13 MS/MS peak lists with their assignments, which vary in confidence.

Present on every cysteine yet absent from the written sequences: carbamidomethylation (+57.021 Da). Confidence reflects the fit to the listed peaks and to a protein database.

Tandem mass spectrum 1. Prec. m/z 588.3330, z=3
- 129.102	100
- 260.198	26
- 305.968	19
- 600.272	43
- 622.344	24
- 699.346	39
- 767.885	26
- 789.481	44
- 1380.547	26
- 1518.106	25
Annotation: 260.198 is y2 | 789.481 is y7 | 600.272 is b5 | 699.346 is b6 | 622.344 is b11^2 | 129.102 is y1-18
Peptide candidates:
1. AQREDVFKGVIPYLK [0.90]
Molecular formula: C82H131N21O22 | Monoisotopic mass: 1761.9778 Da

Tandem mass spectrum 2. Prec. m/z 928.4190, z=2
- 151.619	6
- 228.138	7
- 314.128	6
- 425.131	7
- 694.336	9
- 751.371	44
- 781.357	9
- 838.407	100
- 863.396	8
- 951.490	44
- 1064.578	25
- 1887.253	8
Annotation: 228.138 is b3 | 838.407 is b9
Peptide candidates:
1. VAGPVENNGCPWPDTDK [0.60]

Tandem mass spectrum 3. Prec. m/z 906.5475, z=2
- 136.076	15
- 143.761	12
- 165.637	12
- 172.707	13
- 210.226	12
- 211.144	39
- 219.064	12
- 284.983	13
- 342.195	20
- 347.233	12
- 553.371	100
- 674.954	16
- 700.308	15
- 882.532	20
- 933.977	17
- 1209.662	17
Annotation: 553.371 is y5 | 882.532 is y8 | 136.076 is imm. Y
Peptide candidates:
1. ILGTYGLVLDTIPPVIK [0.60]

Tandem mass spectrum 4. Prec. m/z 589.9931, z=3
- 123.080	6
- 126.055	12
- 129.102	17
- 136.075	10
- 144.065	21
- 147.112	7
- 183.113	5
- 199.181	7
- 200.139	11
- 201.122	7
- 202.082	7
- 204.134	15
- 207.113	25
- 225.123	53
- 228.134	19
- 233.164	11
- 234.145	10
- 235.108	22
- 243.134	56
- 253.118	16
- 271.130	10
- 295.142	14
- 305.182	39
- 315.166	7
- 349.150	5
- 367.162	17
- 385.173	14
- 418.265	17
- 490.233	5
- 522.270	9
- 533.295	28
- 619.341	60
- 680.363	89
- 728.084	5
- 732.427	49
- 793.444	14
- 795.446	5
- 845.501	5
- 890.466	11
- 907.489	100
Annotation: 147.112 is y1 | 234.145 is y2 | 305.182 is y3 | 418.265 is y4 | 619.341 is y6 | 732.427 is y7 | 845.501 is y8 | 228.134 is b3 | 522.270 is b5 | 129.102 is y1-18 | 201.122 is y4-17^2 | 200.139 is a3 | 202.082 is int(GSG) | 315.166 is int(LSN)
Peptide candidates:
1. AGVFFIGSGSILSNLASK [0.99]
Molecular formula: C81H130N20O24 | Monoisotopic mass: 1766.9567 Da

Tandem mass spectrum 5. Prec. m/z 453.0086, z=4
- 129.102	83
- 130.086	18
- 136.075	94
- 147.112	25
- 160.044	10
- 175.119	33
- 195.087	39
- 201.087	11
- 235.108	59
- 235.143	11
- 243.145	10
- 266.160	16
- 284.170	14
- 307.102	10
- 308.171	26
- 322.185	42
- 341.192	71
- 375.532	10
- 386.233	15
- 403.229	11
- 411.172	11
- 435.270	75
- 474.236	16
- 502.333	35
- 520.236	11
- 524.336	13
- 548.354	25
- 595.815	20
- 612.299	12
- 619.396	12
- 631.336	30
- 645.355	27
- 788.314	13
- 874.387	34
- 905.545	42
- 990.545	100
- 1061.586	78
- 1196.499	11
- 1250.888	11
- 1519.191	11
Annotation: 175.119 is y1 | 990.545 is y8 | 1061.586 is y9 | 595.815 is y10^2 | 631.336 is y11^2 | 322.185 is b3 | 435.270 is b4 | 548.354 is b5 | 619.396 is b6 | 524.336 is y4-17 | 201.087 is int(AE) | 136.075 is imm. Y
Peptide candidates:
1. HALLLAEAGYTQPIRR [0.90]
Molecular formula: C81H133N25O22 | Monoisotopic mass: 1808.0057 Da

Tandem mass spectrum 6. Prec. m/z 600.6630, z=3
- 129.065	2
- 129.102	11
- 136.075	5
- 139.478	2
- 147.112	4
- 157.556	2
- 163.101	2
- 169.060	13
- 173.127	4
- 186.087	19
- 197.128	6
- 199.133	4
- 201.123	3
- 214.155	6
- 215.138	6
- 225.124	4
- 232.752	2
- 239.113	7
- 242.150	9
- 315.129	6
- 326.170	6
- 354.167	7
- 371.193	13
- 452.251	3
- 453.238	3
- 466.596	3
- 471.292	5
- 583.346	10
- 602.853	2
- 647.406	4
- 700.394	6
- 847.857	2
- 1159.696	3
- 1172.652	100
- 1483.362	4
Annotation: 147.112 is y1 | 647.406 is y6 | 1172.652 is y11 | 186.087 is b2 | 315.129 is b3 | 129.102 is y1-18 | 169.060 is b2-17 | 173.127 is int(TV-28) | 197.128 is int(VP) | 201.123 is int(TV) | 215.138 is int(IT) | 371.193 is int(QEI)
Peptide candidates:
1. GQEITVPGEEITSAIKK [0.90]
Molecular formula: C78H134N20O28 | Monoisotopic mass: 1798.9676 Da

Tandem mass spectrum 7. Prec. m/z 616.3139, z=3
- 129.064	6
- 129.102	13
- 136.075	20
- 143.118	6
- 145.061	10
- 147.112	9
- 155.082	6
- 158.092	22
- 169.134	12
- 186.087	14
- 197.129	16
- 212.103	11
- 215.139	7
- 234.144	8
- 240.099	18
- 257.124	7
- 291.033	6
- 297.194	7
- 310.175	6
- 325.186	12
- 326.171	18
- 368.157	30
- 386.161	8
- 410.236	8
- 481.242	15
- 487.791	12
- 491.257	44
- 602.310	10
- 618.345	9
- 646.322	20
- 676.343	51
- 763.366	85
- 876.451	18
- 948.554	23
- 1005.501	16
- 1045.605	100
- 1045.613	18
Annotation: 491.257 is y5 | 676.343 is y7 | 763.366 is y8 | 876.451 is y9 | 1005.501 is y10 | 386.161 is b3 | 646.322 is b5 | 158.092 is y1-17 | 240.099 is b2-18 | 368.157 is b3-18 | 481.242 is b4-18 | 145.061 is int(SG) | 169.134 is int(PV-28) | 186.087 is int(GQ) | 197.129 is int(PV) | 257.124 is int(QQ) | 326.171 is int(PVE)
Peptide candidates:
1. EQQIFPVELSGQGTTGR [0.90]
Molecular formula: C79H127N23O28 | Monoisotopic mass: 1845.9221 Da

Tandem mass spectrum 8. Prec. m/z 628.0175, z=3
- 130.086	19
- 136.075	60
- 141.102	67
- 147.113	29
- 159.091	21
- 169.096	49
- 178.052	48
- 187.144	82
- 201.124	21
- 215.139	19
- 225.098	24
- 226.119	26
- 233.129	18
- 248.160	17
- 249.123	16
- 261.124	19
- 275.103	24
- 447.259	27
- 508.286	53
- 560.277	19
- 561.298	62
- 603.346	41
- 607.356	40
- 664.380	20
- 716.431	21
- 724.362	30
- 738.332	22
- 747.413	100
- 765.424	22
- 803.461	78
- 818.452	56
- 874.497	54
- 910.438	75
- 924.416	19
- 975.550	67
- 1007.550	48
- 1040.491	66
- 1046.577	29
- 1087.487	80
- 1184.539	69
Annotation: 147.113 is y1 | 603.346 is y5 | 716.431 is y6 | 803.461 is y7 | 874.497 is y8 | 975.550 is y9 | 1046.577 is y10 | 225.098 is b2 | 508.286 is b5 | 607.356 is b6 | 664.380 is b7 | 765.424 is b8 | 130.086 is y1-17 | 747.413 is b8-18 | 818.452 is b9-18
Peptide candidates:
1. HSIGLVGTAATASLVNKDK [0.99]
Molecular formula: C81H140N24O27 | Monoisotopic mass: 1881.0320 Da

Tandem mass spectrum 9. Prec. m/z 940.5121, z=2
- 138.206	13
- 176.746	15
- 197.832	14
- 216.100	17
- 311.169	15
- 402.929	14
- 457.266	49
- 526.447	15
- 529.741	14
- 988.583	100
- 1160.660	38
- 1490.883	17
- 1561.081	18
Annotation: 988.583 is y9 | 1160.660 is y11 | 216.100 is b3 | 311.169 is b4-18
Peptide candidates:
1. AGSIYEVTAPISGFVIQK [0.60]

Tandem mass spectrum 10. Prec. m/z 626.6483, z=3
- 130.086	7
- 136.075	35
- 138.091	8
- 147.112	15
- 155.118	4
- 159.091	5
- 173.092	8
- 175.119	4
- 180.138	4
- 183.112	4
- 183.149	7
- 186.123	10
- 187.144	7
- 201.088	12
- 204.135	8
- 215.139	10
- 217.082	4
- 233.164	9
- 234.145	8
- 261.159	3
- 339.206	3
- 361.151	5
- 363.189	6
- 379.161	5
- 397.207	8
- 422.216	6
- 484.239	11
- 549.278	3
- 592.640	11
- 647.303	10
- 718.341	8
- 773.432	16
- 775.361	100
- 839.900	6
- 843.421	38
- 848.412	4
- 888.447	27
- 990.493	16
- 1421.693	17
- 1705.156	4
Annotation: 147.112 is y1 | 234.145 is y2 | 397.207 is y3 | 484.239 is y4 | 647.303 is y5 | 718.341 is y6 | 775.361 is y7 | 888.447 is y8 | 217.082 is b2 | 173.092 is b3^2 | 843.421 is b8 | 422.216 is b8^2 | 990.493 is b9 | 130.086 is y1-17 | 201.088 is int(EA) | 233.164 is int(FL-28) | 261.159 is int(FL) | 379.161 is int(GAYS) | 136.075 is imm. Y
Peptide candidates:
1. SEKVQEAAFLGAYSYSK [0.99]
Molecular formula: C85H128N20O28 | Monoisotopic mass: 1876.9207 Da

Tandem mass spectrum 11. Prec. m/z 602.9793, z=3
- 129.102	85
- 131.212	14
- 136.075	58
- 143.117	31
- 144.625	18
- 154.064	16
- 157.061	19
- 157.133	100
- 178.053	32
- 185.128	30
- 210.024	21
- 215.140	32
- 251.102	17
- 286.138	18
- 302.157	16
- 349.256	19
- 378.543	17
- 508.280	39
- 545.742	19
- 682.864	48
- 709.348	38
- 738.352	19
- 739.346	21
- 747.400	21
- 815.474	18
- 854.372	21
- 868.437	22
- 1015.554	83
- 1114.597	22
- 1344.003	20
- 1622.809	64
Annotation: 815.474 is y7 | 1015.554 is y9 | 508.280 is y9^2 | 682.864 is y12^2 | 1622.809 is y14 | 868.437 is y15^2 | 185.128 is b2 | 157.133 is a2 | 251.102 is int(SY) | 136.075 is imm. Y
Peptide candidates:
1. ALEESYVAEQKAELAR [0.90]
Molecular formula: C78H127N21O28 | Monoisotopic mass: 1805.9159 Da

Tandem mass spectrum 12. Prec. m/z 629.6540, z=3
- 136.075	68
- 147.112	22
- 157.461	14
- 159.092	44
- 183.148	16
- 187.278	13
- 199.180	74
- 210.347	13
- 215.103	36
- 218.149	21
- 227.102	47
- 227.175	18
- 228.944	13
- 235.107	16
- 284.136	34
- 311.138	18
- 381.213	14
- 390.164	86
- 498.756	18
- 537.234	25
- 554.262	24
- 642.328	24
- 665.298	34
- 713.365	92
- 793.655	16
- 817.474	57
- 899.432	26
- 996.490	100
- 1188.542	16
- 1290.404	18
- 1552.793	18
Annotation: 147.112 is y1 | 218.149 is y2 | 381.213 is y3 | 642.328 is y5 | 713.365 is y6 | 899.432 is y7 | 996.490 is y8 | 498.756 is y8^2 | 227.175 is b2 | 554.262 is y9-17^2 | 199.180 is a2 | 227.102 is int(PE) | 235.107 is int(YA) | 284.136 is int(PW) | 311.138 is int(YF) | 390.164 is int(PEY) | 537.234 is int(PEYF) | 136.075 is imm. Y | 159.092 is imm. W
Peptide candidates:
1. LLPEYFQPWANFYAK [0.99]
Molecular formula: C95H127N19O22 | Monoisotopic mass: 1885.9403 Da

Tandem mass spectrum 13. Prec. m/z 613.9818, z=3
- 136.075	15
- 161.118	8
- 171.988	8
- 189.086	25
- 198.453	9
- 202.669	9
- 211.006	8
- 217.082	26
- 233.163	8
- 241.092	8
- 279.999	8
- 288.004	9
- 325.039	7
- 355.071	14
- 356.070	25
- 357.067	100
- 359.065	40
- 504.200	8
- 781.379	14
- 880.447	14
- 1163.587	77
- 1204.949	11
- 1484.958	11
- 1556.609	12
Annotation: 781.379 is y6 | 880.447 is y7 | 1163.587 is y9 | 217.082 is b2 | 189.086 is a2
Peptide candidates:
1. SEFLTVPWVDESFRK [0.90]
Molecular formula: C86H126N20O25 | Monoisotopic mass: 1838.9203 Da

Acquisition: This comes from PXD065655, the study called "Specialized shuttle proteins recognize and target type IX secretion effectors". Sample: Flavobacterium johnsoniae. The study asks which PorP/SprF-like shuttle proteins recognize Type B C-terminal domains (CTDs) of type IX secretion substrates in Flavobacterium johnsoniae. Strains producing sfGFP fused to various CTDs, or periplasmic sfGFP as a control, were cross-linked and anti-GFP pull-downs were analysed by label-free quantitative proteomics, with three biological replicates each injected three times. Enzyme: trypsin. Instrument used: Q Exactive Plus. Fragments with a clear isotope pattern were recalculated as singly charged ions.